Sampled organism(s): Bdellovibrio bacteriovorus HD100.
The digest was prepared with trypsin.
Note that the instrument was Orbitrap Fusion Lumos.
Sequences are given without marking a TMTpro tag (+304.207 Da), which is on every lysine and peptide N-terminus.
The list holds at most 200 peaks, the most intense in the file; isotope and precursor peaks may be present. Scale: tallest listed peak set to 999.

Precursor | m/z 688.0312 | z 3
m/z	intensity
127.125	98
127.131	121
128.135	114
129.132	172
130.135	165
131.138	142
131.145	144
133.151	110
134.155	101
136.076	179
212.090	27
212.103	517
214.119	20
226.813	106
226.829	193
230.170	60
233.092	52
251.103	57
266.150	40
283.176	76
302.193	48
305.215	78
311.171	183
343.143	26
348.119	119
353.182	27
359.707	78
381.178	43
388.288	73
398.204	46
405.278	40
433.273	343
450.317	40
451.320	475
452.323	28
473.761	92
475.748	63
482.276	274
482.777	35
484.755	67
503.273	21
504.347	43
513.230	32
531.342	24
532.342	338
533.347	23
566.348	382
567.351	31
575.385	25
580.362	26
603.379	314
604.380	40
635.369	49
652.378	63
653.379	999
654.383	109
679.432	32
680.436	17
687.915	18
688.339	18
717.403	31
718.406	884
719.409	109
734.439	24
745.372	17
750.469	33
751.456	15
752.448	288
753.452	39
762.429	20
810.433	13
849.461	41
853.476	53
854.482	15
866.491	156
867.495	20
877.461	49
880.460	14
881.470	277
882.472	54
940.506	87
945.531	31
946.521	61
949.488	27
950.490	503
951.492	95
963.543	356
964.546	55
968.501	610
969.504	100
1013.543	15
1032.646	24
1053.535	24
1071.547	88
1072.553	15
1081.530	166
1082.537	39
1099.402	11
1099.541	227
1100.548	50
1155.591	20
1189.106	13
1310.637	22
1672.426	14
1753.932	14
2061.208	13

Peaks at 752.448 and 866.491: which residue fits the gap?
For a gap of 114.043, the match is asparagine (N), with residue mass 114.043.

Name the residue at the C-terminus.
K, that is, lysine.

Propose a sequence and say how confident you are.
QVADYSMPNVSDK (prob. 99%)

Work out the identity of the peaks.
y1 +K = 451.320, y2 +D = 566.348, y3 +S = 653.379, y4 +V = 752.448, y5 +N = 866.491, y6 +P = 963.543, y6^2 = 482.276, b1 +Q = 433.273, b2 +V = 532.342, b3 +A = 603.379, b4 +D = 718.406, b5 +Y = 881.470, b6 +S = 968.501, b7 +M = 1099.541, b9 +PN = 1310.637, y3-H2O = 635.369, y4-H2O = 734.439, y5-NH3 = 849.461, y6-H2O = 945.531, y6-NH3 = 946.521, y6-NH3^2 = 473.761, b6-H2O = 950.490, b7-H2O = 1081.530, a1 = 405.278, a2 = 504.347, a3 = 575.385, a5 = 853.476, a6 = 940.506, a7 = 1071.547, internal PN = 212.103, internal NV = 214.119, internal YS-H2O = 233.092, internal YS = 251.103, internal PNV = 311.171, internal MPN = 343.143, internal PNVS = 398.204, internal PNVSD = 513.230, Y immonium = 136.076, whole tag = 305.215, reporter ion = 127.125, reporter ion = 127.131, reporter ion = 128.135, reporter ion = 129.132, reporter ion = 130.135, reporter ion = 131.138, reporter ion = 131.145, reporter ion = 133.151, reporter ion = 134.155, y1 13C = 452.323, y6^2 13C = 482.777, b2 13C = 533.347, y2 13C = 567.351, b3 13C = 604.380, y3 13C = 654.383, b4 13C = 719.409, y4 13C = 753.452, a5 13C = 854.482, y5 13C = 867.495, b5 13C = 882.472, b6-H2O 13C = 951.492, y6 13C = 964.546, b6 13C = 969.504, a7 13C = 1072.553, b7-H2O 13C = 1082.537, b7 13C = 1100.548

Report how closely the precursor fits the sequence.
The calculated value is m/z 688.0305, and the resulting error is +1.0 ppm.

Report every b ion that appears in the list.
b1, b2, b3, b4, b5, b6, b7 and b9.

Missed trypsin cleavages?
Missed cleavages: none.

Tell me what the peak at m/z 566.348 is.
The ion y2 accounts for m/z 566.348: the last 2 residues (DK), charge 1+.